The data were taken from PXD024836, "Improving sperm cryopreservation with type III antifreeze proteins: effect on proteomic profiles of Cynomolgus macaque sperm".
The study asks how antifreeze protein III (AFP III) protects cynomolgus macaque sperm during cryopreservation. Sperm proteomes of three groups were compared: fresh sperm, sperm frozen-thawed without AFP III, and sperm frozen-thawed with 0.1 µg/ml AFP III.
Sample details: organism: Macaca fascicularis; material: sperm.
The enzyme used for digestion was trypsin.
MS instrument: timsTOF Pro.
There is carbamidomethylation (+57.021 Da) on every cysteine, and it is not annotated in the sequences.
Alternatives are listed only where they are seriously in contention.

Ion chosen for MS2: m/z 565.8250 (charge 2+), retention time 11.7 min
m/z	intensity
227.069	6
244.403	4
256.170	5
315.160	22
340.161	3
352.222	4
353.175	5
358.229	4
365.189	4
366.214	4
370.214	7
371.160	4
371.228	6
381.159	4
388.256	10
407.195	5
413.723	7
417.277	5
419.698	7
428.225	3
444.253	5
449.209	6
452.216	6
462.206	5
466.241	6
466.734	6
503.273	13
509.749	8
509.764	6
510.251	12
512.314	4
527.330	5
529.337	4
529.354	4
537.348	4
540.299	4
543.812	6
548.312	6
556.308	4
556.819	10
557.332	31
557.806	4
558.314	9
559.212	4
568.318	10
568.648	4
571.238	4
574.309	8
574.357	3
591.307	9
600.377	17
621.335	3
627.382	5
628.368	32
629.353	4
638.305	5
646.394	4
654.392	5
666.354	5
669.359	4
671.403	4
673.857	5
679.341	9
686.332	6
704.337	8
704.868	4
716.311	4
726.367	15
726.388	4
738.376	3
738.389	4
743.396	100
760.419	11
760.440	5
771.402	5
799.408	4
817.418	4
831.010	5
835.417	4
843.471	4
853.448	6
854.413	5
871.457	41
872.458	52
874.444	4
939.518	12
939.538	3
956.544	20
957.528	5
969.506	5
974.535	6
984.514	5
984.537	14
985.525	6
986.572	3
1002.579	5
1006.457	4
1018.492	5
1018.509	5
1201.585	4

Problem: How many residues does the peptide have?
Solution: Number of residues: 10.

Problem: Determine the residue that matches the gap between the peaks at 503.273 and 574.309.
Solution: Peak-to-peak difference 71.036; matches alanine (A), residue mass 71.037.

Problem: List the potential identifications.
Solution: RVTSIADQLK [almost certain, 99%]

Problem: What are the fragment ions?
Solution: b2 at 256.17; y3-NH3 at 371.23; y3 at 388.26; b4 at 444.25; y4 at 503.27; a5 at 529.34; b5-NH3 at 540.30; y5-H2O at 556.31; parent-H2O++ at 556.82; b5 at 557.33; y5 at 574.31; a6 at 600.38; b6 at 628.37; b7-NH3 at 726.37; b7 at 743.40; b8-H2O at 853.45; b8-NH3 at 854.41; b8 at 871.46; y9-H2O at 956.54; y9-NH3 at 957.53; y9 at 974.54; b9 at 984.54

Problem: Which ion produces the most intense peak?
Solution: For m/z 743.396, the assignment is b7: the first 7 residues (RVTSIAD), charge 1+.

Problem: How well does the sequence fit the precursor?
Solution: Taking 565.8300 as the calculated m/z, the error equals -8.9 ppm.